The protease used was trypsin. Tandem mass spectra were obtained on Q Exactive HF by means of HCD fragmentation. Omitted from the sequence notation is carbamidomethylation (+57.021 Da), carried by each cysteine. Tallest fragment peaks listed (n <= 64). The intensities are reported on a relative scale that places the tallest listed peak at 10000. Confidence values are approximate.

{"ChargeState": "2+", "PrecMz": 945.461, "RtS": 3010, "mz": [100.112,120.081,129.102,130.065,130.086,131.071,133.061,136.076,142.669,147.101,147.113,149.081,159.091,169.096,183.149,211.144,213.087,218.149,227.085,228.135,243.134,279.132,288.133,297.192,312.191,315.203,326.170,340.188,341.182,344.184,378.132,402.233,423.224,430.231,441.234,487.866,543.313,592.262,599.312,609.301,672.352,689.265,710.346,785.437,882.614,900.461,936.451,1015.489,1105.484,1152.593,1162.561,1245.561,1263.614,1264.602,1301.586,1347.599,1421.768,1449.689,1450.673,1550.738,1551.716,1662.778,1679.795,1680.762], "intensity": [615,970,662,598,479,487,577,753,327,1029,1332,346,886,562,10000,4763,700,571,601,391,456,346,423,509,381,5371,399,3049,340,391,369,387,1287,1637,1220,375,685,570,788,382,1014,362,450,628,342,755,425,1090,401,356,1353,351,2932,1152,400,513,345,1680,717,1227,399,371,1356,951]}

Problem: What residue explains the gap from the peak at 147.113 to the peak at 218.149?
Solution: Observed difference: 71.036. Matching residue: alanine (A). Residue mass: 71.037.

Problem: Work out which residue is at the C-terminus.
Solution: That is lysine (K).

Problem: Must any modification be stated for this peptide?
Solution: None to report.

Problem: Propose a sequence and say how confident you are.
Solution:
- PIETWTFDDIEIDPAK | 0.99

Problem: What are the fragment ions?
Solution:
- y1, 147.11
- y2, 218.15
- y3, 315.20
- y4, 430.23
- y5, 543.31
- y6, 672.35
- y7, 785.44
- y8, 900.46
- y9, 1015.49
- y10, 1162.56
- y11, 1263.61
- y12, 1449.69
- y13, 1550.74
- y14, 1679.80
- b2, 211.14
- b3, 340.19
- b4, 441.23
- b9, 1105.48
- b11, 1347.60
- y1-H2O, 129.10
- y1-NH3, 130.09
- y3-H2O, 297.19
- y14-NH3, 1662.78
- b4-H2O, 423.22
- b5-H2O, 609.30
- b6-H2O, 710.35
- a2, 183.15
- a3, 312.19
- prec-H2O++, 936.45
- int PA, 169.10
- int DP, 213.09
- int IE, 243.13
- int TW, 288.13
- int IDP, 326.17
- int IET, 344.18
- int FDD, 378.13
- immonium F, 120.08
- immonium W, 159.09

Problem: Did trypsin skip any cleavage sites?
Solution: No, none.

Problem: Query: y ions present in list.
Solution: y1, y2, y3, y4, y5, y6, y7, y8, y9, y10, y11, y12, y13 and y14.